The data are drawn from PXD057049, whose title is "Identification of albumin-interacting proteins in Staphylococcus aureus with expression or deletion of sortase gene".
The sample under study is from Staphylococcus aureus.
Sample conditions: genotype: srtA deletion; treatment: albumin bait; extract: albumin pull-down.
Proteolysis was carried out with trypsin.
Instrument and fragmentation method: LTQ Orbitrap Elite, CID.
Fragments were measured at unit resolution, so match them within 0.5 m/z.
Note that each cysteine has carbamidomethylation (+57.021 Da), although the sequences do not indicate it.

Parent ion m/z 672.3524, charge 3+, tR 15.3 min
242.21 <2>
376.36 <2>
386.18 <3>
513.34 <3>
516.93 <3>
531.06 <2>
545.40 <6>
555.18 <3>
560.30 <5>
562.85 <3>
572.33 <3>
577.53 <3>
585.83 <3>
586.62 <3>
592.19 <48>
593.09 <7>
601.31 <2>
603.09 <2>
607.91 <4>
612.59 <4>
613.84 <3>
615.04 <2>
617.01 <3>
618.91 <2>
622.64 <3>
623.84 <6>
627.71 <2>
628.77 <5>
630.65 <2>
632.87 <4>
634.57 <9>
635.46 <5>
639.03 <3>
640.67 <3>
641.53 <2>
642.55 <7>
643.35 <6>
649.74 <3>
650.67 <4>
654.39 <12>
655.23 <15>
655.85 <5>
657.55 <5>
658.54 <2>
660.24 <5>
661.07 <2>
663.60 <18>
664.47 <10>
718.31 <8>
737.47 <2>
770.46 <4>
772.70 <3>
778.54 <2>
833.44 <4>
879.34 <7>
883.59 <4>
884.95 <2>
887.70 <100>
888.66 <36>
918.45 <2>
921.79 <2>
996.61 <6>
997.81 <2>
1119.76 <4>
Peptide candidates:
- IKPNEHTQAIIEQHGGSR, 0.90
Share of listed intensity explained: 40% | Bonds covered: 6 of 17 | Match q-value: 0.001 | Protein match: tRNA uridine 5-carboxymethylaminomethyl modification enzyme MnmG (mnmG, P64229) | Protein positions: 482-499 | Organism: Staphylococcus aureus | Neutral mass: 2014.035 Da | Order taken from the database: P3-A9, E12-Q13, H14-R18
Fragment matches:
242.21 <2> [b2]
376.36 <2> [n/a]
386.18 <3> [n/a]
513.34 <3> [y5]
516.93 <3> [n/a]
531.06 <2> [n/a]
545.40 <6> [n/a]
555.18 <3> [n/a]
560.30 <5> [n/a]
562.85 <3> [n/a]
572.33 <3> [n/a]
577.53 <3> [n/a]
585.83 <3> [n/a]
586.62 <3> [n/a]
592.19 <48> [y16+++]
593.09 <7> [n/a]
601.31 <2> [n/a]
603.09 <2> [n/a]
607.91 <4> [n/a]
612.59 <4> [n/a]
613.84 <3> [n/a]
615.04 <2> [n/a]
617.01 <3> [n/a]
618.91 <2> [n/a]
622.64 <3> [n/a]
623.84 <6> [n/a]
627.71 <2> [n/a]
628.77 <5> [n/a]
630.65 <2> [n/a]
632.87 <4> [n/a]
634.57 <9> [y17+++]
635.46 <5> [n/a]
639.03 <3> [n/a]
640.67 <3> [n/a]
641.53 <2> [n/a]
642.55 <7> [n/a]
643.35 <6> [n/a]
649.74 <3> [n/a]
650.67 <4> [n/a]
654.39 <12> [n/a]
655.23 <15> [n/a]
655.85 <5> [n/a]
657.55 <5> [n/a]
658.54 <2> [n/a]
660.24 <5> [n/a]
661.07 <2> [n/a]
663.60 <18> [n/a]
664.47 <10> [n/a]
718.31 <8> [n/a]
737.47 <2> [n/a]
770.46 <4> [y7]
772.70 <3> [n/a]
778.54 <2> [n/a]
833.44 <4> [n/a]
879.34 <7> [n/a]
883.59 <4> [y8]
884.95 <2> [n/a]
887.70 <100> [y16++]
888.66 <36> [n/a]
918.45 <2> [n/a]
921.79 <2> [n/a]
996.61 <6> [y9]
997.81 <2> [y9 13C]
1119.76 <4> [n/a]